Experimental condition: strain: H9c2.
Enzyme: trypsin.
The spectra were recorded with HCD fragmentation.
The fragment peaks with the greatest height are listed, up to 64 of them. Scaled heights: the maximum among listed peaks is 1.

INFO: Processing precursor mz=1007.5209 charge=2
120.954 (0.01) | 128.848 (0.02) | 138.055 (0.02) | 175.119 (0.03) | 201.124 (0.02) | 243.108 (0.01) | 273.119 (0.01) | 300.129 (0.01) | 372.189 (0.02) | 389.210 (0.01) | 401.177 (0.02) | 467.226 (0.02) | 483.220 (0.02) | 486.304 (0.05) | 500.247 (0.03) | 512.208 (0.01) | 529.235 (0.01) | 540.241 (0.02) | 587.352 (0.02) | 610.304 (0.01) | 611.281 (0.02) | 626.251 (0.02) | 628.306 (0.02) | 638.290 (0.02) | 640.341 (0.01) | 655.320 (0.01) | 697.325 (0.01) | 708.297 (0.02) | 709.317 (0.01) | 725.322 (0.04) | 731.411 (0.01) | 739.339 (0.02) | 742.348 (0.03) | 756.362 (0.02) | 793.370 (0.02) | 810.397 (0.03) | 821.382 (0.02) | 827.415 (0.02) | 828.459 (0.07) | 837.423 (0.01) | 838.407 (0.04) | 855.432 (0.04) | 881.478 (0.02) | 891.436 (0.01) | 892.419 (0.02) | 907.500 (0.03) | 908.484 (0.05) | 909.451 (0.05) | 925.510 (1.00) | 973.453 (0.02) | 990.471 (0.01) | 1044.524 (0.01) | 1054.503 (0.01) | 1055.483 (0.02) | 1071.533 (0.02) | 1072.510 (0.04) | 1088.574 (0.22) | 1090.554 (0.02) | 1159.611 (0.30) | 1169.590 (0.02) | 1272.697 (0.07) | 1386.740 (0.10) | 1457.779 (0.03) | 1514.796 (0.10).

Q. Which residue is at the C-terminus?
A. That is arginine (R).

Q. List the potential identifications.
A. VTGNQGANIAYPPGSTPTIR
Est. probability: 99%

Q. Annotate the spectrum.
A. y9 at 925.510; y11 at 1159.611; y10 at 1088.574; y13 at 1386.740; y15 at 1514.796; y12 at 1272.697; y8 at 828.459; y9-NH3 at 908.484; b10-NH3 at 909.451; y4 at 486.304; b9-NH3 at 838.407; b8-NH3 at 725.322; b9 at 855.432; b11-NH3 at 1072.510; y14 at 1457.779; y1 at 175.119; y9-H2O at 907.500; b8 at 742.348; b5 at 500.247; b7-NH3 at 611.281; y5 at 587.352; int(TGNQ) at 401.177; b2 at 201.124; b5-NH3 at 483.220; b7 at 628.306; b6-NH3 at 540.241; b11-H2O at 1071.533; b4 at 372.189; y7 at 731.411; int(GNQ) at 300.129; int(NQ) at 243.108; b9-H2O at 837.423; int(TGN) at 273.119